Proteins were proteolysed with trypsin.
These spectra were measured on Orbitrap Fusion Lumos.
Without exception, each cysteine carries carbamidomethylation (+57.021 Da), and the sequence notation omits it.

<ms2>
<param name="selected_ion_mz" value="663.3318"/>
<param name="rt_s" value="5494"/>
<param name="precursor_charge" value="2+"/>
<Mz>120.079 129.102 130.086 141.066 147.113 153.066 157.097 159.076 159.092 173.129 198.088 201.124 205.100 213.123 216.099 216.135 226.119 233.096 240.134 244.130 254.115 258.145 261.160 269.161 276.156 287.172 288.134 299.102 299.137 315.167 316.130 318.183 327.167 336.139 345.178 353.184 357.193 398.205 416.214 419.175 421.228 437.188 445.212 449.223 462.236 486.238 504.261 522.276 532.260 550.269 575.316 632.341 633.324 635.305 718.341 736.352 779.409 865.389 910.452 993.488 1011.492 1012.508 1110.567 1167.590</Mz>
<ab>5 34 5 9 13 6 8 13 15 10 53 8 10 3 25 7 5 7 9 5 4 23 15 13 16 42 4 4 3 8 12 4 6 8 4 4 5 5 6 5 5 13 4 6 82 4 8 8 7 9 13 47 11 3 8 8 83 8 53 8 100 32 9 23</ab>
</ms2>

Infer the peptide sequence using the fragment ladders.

The precursor appears at m/z 663.3318 with charge 2+; its neutral mass is 1324.649 Da.

The y-ion series, read from the C-terminus, with a start of 19.018 (water plus a proton):
y1 147.113: +128.095 = K
y2 276.156: +129.043 = E
y3 462.236: +186.080 = W
y4 575.316: +113.080 = L/I
y5 632.341: +57.025 = G
y6 779.409: +147.068 = F
y7 910.452: +131.043 = M
y8 1011.492: +101.040 = T
y9 1110.567: +99.075 = V
y10 1167.590: +57.023 = G
Going from the last y ion to the whole peptide (MH+): 158.07 = maybe A + S, or G + T; order not shown

b series, N-terminal end first, starting from the mass of a proton (1.007):
b2 159.076: +158.069 = maybe A + S, or G + T; order not shown
b3 216.099: +57.023 = G
b4 315.167: +99.068 = V
b5 416.214: +101.047 = T

Putting the steps together: [gap 158.069]GVTMFGLWEK. This is not a full sequence. L = Leu or Ile.

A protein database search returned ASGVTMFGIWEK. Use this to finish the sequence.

Gap 158.069 -> AS (158.069)
Total: 1324.649 Da calculated, 1324.649 Da from the precursor.

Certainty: 0.99
Peak identities: y1 147.113; y2 276.156; y3 462.236; y4 575.316; y5 632.341; y6 779.409; y7 910.452; y8 1011.492; y9 1110.567; y10 1167.590; b2 159.076; b3 216.099; b4 315.167; b5 416.214; y1-18 129.102; y1-17 130.086; y2-18 258.145; y3-17 445.212; y8-18 993.488; b2-18 141.066; b3-18 198.088; b5-18 398.205; a4 287.172; int GV 157.097; int VT-28 173.129; int VT 201.124; int TM-28 205.100; int SGV-18 226.119; int TM 233.096; int SGV 244.130; int WE-28 288.134; int WE 316.130; int FGI 318.183; int MFG 336.139; int SGVT 345.178; int GIW 357.193; int TMFG 437.188; int MFGI 449.223; int GIWE 486.238; int FGIW 504.261; Imm-F 120.079; Imm-W 159.092